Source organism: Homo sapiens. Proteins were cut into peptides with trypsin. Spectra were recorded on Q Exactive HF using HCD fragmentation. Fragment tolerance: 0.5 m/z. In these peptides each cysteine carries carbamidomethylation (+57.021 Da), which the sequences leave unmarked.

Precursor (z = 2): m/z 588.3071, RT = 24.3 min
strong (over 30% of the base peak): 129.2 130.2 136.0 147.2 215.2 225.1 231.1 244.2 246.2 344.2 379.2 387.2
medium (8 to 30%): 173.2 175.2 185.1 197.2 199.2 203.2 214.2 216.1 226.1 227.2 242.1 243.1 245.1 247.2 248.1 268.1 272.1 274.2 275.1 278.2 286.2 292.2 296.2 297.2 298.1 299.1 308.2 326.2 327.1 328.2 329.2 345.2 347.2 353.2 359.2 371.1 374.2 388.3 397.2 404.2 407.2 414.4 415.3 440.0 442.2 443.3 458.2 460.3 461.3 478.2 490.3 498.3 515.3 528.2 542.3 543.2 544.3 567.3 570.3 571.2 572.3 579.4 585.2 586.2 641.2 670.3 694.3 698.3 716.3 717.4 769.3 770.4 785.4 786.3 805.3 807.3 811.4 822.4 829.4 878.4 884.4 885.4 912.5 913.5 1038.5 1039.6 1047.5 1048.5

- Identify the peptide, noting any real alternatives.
  HSATSTMLTVK
Certainty: near certain

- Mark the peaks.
  129.2 = y1-H2O, 147.2 = y1, 197.2 = a2, 225.1 = b2, 246.2 = y2, 268.1 = a3, 278.2 = b3-H2O, 296.2 = b3, 347.2 = y3, 379.2 = b4-H2O, 397.2 = b4, 443.3 = y4-NH3, 460.3 = y4, 567.3 = b6-H2O, 579.4 = precursor-H2O++, 585.2 = b6, 698.3 = b7-H2O, 716.3 = b7, 717.4 = b7 13C, 811.4 = b8-H2O, 829.4 = b8, 912.5 = b9-H2O, 1038.5 = y10, 1039.6 = y10 13C

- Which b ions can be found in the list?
  b2, b3, b4, b6, b7 and b8.

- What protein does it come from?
  Neuron navigator 3 (NAV3, Q8IVL0), residues 341 to 351.

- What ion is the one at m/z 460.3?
  The ion at m/z 460.3 is y4, corresponding to the last 4 residues (LTVK), charge 1+.

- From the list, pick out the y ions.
  y1, y2, y3, y4 and y10.